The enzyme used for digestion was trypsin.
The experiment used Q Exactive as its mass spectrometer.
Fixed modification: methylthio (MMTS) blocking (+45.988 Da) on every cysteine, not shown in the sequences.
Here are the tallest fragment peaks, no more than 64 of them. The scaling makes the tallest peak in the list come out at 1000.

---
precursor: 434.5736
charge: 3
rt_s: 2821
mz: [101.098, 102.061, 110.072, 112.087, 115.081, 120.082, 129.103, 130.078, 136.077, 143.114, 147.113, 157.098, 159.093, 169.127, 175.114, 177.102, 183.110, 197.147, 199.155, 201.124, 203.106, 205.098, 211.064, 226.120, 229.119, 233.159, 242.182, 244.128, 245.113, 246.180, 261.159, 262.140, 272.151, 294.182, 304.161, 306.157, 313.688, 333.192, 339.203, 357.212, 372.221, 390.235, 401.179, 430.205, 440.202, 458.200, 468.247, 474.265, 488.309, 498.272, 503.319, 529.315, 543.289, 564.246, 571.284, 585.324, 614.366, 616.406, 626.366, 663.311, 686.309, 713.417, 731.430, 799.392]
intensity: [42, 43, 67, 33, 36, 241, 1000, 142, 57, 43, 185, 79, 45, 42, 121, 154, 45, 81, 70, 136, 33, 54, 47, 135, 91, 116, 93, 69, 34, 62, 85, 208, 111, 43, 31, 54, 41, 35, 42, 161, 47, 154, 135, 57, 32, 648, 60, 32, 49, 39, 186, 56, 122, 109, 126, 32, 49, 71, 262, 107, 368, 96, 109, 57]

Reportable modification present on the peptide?
None to report.

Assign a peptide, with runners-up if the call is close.
1) RDEGIDLLKDK (near certain, 99%)

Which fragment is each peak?
y1-H2O at 129.10 | b4 at 458.20 | b6 at 686.31 | y2 at 262.14 | y4 at 503.32 | y1 at 147.11 | y6-H2O++ at 357.21 | y3 at 390.24 | b3 at 401.18 | b5 at 571.28 | a5 at 543.29 | y6 at 731.43 | y6-H2O at 713.42 | y5 at 616.41 | y2-H2O at 244.13 | a4 at 430.21 | b7 at 799.39 | y3-H2O at 372.22 | y2-NH3 at 245.11 | imm R-NH3 at 112.09

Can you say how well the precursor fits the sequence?
That is an error of +0.2 ppm, since the calculated m/z is 434.5735.